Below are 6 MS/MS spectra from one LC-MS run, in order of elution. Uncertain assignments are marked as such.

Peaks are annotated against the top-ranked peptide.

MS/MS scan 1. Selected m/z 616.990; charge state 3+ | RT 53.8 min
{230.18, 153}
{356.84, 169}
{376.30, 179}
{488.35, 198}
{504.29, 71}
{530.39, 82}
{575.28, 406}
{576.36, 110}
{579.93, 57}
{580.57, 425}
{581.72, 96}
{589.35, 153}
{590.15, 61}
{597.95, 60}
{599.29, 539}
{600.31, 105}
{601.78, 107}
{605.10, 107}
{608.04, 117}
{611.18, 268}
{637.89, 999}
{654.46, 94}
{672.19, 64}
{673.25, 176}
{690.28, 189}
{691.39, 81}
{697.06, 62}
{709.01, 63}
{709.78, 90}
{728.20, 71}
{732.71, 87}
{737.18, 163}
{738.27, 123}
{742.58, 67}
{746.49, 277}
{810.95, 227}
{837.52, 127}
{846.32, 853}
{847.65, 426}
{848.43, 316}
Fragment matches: 376.30 -> y1 | 504.29 -> y2 | 575.28 -> y3 | 690.28 -> y4 | 530.39 -> y7^2+ | 579.93 -> y8^2+ | 580.57 -> b8^2+ | 637.89 -> b9^2+ | 672.19 -> y4-H2O | 737.18 -> b11^2+ or y11^2+ | 611.18 -> precursor-H2O^3+
Candidate: [TMT6plex]-FQVSVTMDDAQK[TMT6plex] + a sodium ion in place of a proton (+21.982 Da) (site open)
Chance of being right: 0.90

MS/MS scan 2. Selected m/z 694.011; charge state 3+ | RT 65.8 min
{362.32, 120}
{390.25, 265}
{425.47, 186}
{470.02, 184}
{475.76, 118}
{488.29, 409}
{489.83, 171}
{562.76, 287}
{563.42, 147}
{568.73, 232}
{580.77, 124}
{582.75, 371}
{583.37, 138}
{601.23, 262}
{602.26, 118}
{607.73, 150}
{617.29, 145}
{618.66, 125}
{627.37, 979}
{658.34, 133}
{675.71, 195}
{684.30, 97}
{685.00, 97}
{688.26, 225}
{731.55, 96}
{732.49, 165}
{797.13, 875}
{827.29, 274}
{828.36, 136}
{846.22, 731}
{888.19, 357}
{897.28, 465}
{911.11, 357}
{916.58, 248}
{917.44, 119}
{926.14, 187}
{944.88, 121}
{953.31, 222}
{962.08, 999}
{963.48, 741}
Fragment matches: 488.29 -> y4 | 617.29 -> y5 | 916.58 -> y8 | 627.37 -> y11^2+ | 846.22 -> y15^2+ | 390.25 -> b1 | 601.23 -> b3 | 827.29 -> b5 | 582.75 -> b8^2+ | 675.71 -> b10^2+ | 732.49 -> b11^2+ | 797.13 -> b12^2+ | 897.28 -> b14^2+ | 953.31 -> b15^2+ | 888.19 -> b14-H2O^2+ | 688.26 -> precursor-H2O^3+ | 602.26 -> b3 iso1 | 828.36 -> b5 iso1 | 917.44 -> y8 iso1
Candidate: [TMT6plex]-C[Carbamidomethyl]PNPEEGESVLELSLR + a sodium ion in place of a proton (+21.982 Da) (site open)
Chance of being right: 0.40

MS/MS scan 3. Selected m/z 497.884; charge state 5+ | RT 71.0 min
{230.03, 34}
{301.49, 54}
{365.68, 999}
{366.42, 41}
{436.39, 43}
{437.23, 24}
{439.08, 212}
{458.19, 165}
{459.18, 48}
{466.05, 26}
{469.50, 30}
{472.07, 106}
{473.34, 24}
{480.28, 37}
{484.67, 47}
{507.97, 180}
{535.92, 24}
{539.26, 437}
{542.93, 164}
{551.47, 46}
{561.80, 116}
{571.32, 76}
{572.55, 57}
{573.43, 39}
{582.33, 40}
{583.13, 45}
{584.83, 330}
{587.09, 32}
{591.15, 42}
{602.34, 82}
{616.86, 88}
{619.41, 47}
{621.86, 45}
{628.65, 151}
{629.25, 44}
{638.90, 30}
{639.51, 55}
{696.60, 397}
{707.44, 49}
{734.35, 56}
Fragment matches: 602.34 -> y3 | 539.26 -> y9^3+ | 584.83 -> y10^3+ | 458.19 -> b2 | 571.32 -> b3 | 734.35 -> b4 | 582.33 -> b7^2+ | 707.44 -> b9^2+ | 628.65 -> b11^3+ | 459.18 -> b2 iso1
Candidate: [TMT6plex]-IDIYHYELDIK[TMT6plex]PEK[TMT6plex] with a sodium ion in place of a proton (+21.982 Da); the site is not settled
Chance of being right: 0.90

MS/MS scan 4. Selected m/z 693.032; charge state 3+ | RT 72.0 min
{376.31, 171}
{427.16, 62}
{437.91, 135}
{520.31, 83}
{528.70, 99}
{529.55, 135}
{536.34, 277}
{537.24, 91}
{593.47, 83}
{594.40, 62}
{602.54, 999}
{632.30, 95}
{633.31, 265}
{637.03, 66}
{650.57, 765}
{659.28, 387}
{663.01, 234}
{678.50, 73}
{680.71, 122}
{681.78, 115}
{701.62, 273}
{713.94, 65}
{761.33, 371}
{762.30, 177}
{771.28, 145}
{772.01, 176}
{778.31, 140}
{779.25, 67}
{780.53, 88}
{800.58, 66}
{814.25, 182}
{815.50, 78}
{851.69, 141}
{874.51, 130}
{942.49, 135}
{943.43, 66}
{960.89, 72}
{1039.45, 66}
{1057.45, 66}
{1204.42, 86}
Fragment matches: 376.31 -> y1 | 536.34 -> y2 | 650.57 -> y3 | 761.33 -> y4 | 874.51 -> y5 | 437.91 -> y5^2+ | 701.62 -> b4 | 814.25 -> b5 | 942.49 -> b6 | 528.70 -> b7^2+ | 602.54 -> b8^2+ | 659.28 -> b9^2+ | 771.28 -> b11^2+ | 851.69 -> b12^2+ | 633.31 -> y3-NH3 | 593.47 -> b8-H2O^2+ | 632.30 -> y8^2+ or y3-H2O | 537.24 -> y2 iso1 | 762.30 -> y4 iso1 | 943.43 -> b6 iso1
Candidate: [TMT6plex]-DNLELQNFLQ[Ammonia-loss]NC[Carbamidomethyl]K[TMT6plex]
Chance of being right: 0.55
Alternatives: [TMT6plex]-DNLELQNFLQN[Ammonia-loss]C[Carbamidomethyl]K[TMT6plex] (0.10); [TMT6plex]-DNLELQN[Ammonia-loss]FLQNC[Carbamidomethyl]K[TMT6plex] (0.05)
These differ only in where the modification sits.

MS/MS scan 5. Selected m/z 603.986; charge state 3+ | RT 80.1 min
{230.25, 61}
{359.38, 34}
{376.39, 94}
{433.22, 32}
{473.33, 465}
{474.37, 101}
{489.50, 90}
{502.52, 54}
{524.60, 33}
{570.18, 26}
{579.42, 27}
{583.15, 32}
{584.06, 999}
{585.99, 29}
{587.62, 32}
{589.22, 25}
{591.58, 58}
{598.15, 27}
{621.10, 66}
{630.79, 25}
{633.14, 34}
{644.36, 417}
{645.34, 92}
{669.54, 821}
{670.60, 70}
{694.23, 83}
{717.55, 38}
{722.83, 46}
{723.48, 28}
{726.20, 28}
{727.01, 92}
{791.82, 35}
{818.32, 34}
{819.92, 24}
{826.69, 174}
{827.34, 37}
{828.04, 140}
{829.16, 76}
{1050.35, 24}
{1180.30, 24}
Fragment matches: 376.39 -> y1 | 473.33 -> y2 | 502.52 -> y6^2+ | 584.06 -> y7^2+ | 644.36 -> b4 | 669.54 -> b9^2+ | 598.15 -> precursor-H2O^3+ | 474.37 -> y2 iso1 | 645.34 -> b4 iso1
Candidate: [TMT6plex]-ELGDYFVFDPK[TMT6plex] + a sodium ion in place of a proton (+21.982 Da) (site open)
Chance of being right: 0.75

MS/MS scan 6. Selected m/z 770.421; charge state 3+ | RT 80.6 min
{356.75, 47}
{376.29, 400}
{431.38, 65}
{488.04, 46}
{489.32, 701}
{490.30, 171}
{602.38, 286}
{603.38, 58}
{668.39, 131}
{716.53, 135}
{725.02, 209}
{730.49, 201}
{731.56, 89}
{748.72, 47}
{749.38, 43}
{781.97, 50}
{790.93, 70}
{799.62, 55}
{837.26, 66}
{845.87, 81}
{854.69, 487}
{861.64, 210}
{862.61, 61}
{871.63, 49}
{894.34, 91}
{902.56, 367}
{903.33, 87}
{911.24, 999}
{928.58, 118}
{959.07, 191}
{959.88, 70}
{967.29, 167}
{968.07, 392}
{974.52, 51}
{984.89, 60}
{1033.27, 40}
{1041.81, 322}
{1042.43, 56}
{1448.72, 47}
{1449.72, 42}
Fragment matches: 376.29 -> y1 | 489.32 -> y2 | 602.38 -> y3 | 730.49 -> y4 | 861.64 -> y5 | 431.38 -> y5^2+ | 974.52 -> y6 | 488.04 -> y6^2+ | 749.38 -> y11^2+ | 1041.81 -> y16^2+ | 668.39 -> b12^2+ | 1448.72 -> b13 | 725.02 -> b13^2+ | 854.69 -> b15^2+ | 911.24 -> b16^2+ | 967.29 -> b17^2+ | 845.87 -> b15-NH3^2+ or b15-H2O^2+ | 490.30 -> y2 iso1 | 603.38 -> y3 iso1 | 731.56 -> y4 iso1 | 862.61 -> y5 iso1 | 1449.72 -> b13 iso1
Candidate: NLNLNDESQHGLLMQLLK[TMT6plex]
Chance of being right: 0.99
Mods: a TMT 6/10/11-plex tag on K18 | Calculated mass: 2308.2412 Da | Bond coverage: 8 of 17 | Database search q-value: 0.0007

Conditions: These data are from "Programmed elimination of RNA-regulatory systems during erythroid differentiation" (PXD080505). Species listed for the study: Homo sapiens and Mus musculus. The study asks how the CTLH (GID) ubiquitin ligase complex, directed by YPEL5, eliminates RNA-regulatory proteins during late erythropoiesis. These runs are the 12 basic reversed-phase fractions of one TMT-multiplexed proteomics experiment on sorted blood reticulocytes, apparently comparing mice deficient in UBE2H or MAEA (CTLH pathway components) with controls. Conditions of this sample: material: sorted blood reticulocytes; method: TMT multiplexed, SPS-MS3 with FAIMS; fraction: BPRP fraction 08. The protease used was trypsin. Peptides were fragmented with CID. Low-resolution MS/MS; allow 0.5 m/z on fragment masses.